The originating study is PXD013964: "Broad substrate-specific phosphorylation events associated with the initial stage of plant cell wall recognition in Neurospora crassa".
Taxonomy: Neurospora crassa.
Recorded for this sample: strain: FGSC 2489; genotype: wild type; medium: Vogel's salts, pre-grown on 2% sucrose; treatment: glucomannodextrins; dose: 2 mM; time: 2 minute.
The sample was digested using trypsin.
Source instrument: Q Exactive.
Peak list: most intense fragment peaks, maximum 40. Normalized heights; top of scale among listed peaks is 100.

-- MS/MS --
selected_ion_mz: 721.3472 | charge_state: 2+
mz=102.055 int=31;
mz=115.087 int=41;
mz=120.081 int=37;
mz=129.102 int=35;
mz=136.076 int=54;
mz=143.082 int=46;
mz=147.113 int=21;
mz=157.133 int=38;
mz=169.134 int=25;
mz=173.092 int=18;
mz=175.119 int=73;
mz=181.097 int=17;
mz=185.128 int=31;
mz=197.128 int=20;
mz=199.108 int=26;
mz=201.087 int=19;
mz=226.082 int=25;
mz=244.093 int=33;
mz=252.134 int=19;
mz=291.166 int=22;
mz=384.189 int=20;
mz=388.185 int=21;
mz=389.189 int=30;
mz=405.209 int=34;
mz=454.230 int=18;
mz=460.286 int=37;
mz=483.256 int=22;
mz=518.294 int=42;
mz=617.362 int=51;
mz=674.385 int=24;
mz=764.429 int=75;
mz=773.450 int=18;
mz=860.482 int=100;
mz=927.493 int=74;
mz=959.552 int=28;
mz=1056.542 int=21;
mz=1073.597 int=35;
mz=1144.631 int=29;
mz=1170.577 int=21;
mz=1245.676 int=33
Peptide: AAENEYFVITER, 99%
PTMs: none
Chemical formula: C64H96N16O22
Theoretical neutral mass: 1440.6885 Da
Error: -6.0 ppm
Matched intensity: 53%
Protein: Leucine--tRNA ligase, cytoplasmic (leu-6, P10857)
Organism: Neurospora crassa
Observed mass: 1440.680 Da
Ions assigned: 102.055 imm(E), 115.087 a2, 120.081 imm(F), 136.076 imm(Y), 143.082 b2, 173.092 internal-AE-CO, 175.119 y1, 201.087 internal-AE, 226.082 internal-EN-H2O, 244.093 internal-EN, 388.185 y3-NH3, 405.209 y3, 518.294 y4, 617.362 y5, 764.429 y6, 927.493 y7, 1056.542 y8, 1170.577 y9